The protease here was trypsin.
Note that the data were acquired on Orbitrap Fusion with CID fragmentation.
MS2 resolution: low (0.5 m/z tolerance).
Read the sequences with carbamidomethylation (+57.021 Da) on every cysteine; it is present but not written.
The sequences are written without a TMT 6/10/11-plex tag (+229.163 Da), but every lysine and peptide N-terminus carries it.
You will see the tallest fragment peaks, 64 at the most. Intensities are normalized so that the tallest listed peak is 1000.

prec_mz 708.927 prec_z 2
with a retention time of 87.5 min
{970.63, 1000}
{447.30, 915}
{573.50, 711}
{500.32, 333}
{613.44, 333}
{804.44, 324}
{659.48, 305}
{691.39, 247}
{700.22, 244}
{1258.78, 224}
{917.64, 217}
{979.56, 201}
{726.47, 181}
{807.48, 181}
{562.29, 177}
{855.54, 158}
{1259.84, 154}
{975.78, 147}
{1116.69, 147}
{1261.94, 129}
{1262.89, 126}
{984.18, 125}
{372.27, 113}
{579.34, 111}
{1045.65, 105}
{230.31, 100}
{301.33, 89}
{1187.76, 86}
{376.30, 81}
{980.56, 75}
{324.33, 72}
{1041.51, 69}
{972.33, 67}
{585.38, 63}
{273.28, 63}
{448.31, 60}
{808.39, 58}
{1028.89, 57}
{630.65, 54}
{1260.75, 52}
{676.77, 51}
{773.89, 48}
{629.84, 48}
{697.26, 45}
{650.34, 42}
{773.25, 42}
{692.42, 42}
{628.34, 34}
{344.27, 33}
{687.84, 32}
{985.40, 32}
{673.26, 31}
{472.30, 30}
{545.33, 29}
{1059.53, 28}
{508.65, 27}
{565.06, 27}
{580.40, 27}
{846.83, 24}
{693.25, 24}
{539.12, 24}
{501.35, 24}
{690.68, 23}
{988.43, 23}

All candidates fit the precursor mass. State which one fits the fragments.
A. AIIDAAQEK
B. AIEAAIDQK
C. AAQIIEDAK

Candidate C. Per candidate, the matched b and y ions number 4 for A, 4 for B and 16 for C.

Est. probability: 99%
Annotated peaks:
- y1, 376.30
- y2, 447.30
- y3, 562.29
- y4, 691.39
- y5, 804.44
- y6, 917.64
- y7, 1045.65
- y8, 1116.69
- b1, 301.33
- b2, 372.27
- b3, 500.32
- b4, 613.44
- b5, 726.47
- b6, 855.54
- b7, 970.63
- b8, 1041.51
- y3-NH3, 545.33
- a1, 273.28
- a2, 344.27
- a3, 472.30
- a4, 585.38
- precursor-H2O 2+, 700.22
- y2 isotope, 448.31
- b3 isotope, 501.35
- y4 isotope, 692.42